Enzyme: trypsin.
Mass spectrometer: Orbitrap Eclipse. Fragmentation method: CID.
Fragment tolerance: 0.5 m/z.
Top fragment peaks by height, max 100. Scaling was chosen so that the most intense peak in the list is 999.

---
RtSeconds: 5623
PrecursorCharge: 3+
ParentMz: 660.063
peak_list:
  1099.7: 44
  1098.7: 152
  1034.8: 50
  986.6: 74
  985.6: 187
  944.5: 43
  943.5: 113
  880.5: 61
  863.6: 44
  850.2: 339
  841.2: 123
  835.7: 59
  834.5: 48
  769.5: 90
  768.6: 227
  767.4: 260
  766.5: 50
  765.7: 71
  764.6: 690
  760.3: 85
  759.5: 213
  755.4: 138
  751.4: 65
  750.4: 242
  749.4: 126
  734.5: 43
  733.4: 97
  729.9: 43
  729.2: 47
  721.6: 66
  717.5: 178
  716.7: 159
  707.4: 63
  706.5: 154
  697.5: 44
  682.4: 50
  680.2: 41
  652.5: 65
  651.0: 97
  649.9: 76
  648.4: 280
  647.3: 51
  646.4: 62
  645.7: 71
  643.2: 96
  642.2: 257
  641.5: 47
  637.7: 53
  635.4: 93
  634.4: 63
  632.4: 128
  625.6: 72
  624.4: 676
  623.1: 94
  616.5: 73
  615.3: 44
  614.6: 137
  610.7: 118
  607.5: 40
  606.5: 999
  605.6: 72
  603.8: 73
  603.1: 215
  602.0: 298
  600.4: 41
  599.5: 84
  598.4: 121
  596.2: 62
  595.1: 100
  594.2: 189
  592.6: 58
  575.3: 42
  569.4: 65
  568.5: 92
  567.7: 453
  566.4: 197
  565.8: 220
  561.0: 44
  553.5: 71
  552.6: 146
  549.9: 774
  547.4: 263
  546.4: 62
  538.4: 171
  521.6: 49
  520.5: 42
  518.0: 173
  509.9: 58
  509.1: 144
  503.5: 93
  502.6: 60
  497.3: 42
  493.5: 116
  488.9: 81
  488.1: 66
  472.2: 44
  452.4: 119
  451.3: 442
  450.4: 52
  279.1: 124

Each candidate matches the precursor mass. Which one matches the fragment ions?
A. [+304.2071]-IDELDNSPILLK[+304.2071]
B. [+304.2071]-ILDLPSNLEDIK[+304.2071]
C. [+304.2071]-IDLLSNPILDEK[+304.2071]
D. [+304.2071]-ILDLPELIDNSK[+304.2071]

Best fit: D
The counts of b and y ions that match are 3 for A, 6 for B, 6 for C and 11 for D.

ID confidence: secure, 99%
Matched peaks: [(451.3, "y1 +K[+304.2071]"), (538.4, "y2 +S"), (652.5, "y3 +N"), (767.4, "y4 +D"), (880.5, "y5 +I"), (497.3, "y6++ +L"), (610.7, "y8++ +PE"), (646.4, "b3 +[+304.2071]-ILD"), (759.5, "b4 +L"), (985.6, "b6 +PE"), (493.5, "b6++"), (1098.7, "b7 +L"), (549.9, "b7++"), (606.5, "b8++ +I"), (764.6, "b11++ +DNS"), (634.4, "y3-H2O"), (635.4, "y3-NH3"), (750.4, "y4-NH3"), (755.4, "b11-H2O++"), (503.5, "a2"), (452.4, "y1 isotope"), (751.4, "y4-NH3 isotope"), (760.3, "b4 isotope"), (986.6, "b6 isotope"), (1099.7, "b7 isotope")]